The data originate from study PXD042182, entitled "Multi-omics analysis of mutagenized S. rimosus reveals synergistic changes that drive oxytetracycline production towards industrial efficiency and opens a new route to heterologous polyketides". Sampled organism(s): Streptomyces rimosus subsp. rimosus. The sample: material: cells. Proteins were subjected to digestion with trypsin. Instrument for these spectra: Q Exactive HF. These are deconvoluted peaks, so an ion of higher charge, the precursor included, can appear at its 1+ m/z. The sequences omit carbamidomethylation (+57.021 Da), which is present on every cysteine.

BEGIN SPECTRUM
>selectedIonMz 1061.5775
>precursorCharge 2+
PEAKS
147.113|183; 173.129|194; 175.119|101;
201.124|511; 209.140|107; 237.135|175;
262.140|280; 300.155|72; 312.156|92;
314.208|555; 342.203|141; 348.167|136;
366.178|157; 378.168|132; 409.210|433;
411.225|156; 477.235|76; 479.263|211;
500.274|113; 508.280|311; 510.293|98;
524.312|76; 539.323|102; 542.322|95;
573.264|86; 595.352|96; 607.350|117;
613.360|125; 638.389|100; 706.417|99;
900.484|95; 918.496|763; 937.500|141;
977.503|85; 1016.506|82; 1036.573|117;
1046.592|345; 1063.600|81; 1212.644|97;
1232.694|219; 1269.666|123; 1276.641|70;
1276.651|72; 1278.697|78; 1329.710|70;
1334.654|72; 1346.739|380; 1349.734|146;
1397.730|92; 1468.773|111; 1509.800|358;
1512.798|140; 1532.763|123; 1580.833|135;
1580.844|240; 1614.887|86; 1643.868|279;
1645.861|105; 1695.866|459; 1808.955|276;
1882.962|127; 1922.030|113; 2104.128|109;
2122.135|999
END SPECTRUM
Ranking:
  SLLLDAYNSVKPDVVVFDK (secure, 99%)
Chemical formula: C98H156N22O30 | Backbone bonds with an ion: 16 of 18 | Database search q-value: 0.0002 | Species: Streptomyces rimosus | Observed mass: 2121.140 Da
Matched peaks:
147.113,y1
173.129,a2
201.124,b2
262.140,y2
300.155,internal LDA
312.156,internal PDV
314.208,b3
342.203,internal LLD
409.210,y3
411.225,internal PDVV
508.280,y4
510.293,internal PDVVV
524.312,b5-H2O
542.322,b5
595.352,b6-H2O
607.350,y5
613.360,b6
706.417,y6
900.484,y8-H2O
918.496,y8
977.503,b9
1046.592,y9
1232.694,y11
1329.710,y12-NH3
1346.739,y12
1509.800,y13
1580.833,y14
1614.887,b15
1695.866,y15
1808.955,y16
1922.030,y17